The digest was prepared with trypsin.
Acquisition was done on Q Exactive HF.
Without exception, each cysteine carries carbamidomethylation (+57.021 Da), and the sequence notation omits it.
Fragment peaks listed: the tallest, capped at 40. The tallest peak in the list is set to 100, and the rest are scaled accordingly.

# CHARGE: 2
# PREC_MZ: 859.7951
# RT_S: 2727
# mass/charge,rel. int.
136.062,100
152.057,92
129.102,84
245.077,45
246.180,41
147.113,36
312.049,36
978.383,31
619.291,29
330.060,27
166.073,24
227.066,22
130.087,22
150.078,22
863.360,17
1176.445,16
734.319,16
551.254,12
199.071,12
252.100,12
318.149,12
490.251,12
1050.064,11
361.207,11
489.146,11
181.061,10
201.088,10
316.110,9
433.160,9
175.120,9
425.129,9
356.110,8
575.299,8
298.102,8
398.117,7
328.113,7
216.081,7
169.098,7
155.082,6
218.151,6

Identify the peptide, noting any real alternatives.
- EDAES(+79.97)EDEDEEDVK 99%

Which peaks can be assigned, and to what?
129.102 = y1-H2O, 130.087 = y1-NH3, 147.113 = y1, 227.066 = b2-H2O, 245.077 = b2, 246.180 = y2, 298.102 = b3-H2O, 316.110 = b3, 361.207 = y3, 489.146 = internal EDED, 490.251 = y4, 619.291 = y5, 734.319 = y6, 863.360 = y7, 978.383 = y8, 1176.445 = y10-H3PO4

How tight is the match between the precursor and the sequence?
The error is +1.7 ppm relative to the theoretical m/z of 859.7936.

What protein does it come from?
Nucleophosmin (Npm1, Q61937), residues 121 to 134.

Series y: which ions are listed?
y1, y2, y3, y4, y5, y6, y7 and y8.